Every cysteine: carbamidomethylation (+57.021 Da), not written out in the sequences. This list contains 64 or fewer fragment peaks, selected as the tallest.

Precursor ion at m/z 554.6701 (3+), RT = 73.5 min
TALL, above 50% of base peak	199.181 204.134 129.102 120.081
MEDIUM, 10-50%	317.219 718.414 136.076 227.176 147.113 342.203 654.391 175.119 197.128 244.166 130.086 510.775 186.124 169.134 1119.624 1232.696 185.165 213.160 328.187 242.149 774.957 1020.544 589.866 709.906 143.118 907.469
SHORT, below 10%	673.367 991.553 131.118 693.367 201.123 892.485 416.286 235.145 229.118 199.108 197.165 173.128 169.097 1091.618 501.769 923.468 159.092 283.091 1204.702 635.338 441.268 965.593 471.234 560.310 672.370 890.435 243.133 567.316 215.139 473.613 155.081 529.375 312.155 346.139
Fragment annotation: 129.102 (y1-H2O+) | 130.086 (y1-NH3+) | 147.113 (y1+) | 185.165 (int. LV-CO) | 186.124 (y2-H2O+) | 199.181 (a2+) | 204.134 (y2+) | 213.160 (int. LV) | 215.139 (int. LE-CO) | 227.176 (b2+) | 242.149 (int. LQ) | 243.133 (int. LE) | 317.219 (y3+) | 342.203 (int. ELV) | 416.286 (y4+) | 471.234 (int. QEGR) | 529.375 (y5+) | 567.316 (b10++) | 589.866 (y11++) | 654.391 (y12++) | 709.906 (y13-NH3++) | 718.414 (y13++) | 774.957 (y14++) | 965.593 (y9+)
Rank 1: ILQEGRPPLELVLGK (prob. 0.95)
Molecular formula: C76H132N20O21
Theoretical neutral mass: 1660.9876 Da
Share of listed intensity explained: 59%
Bonds covered: 10 of 14
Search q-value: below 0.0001
Observed mass: 1660.988 Da
Order taken from the database: G5-R6, P7-E10

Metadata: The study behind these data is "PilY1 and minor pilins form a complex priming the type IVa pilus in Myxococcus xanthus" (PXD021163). Sample: Myxococcus xanthus DK 1622. Experimental condition: strain: DK1622 derivative. Enzyme: trypsin. Instrument for these spectra: Q Exactive.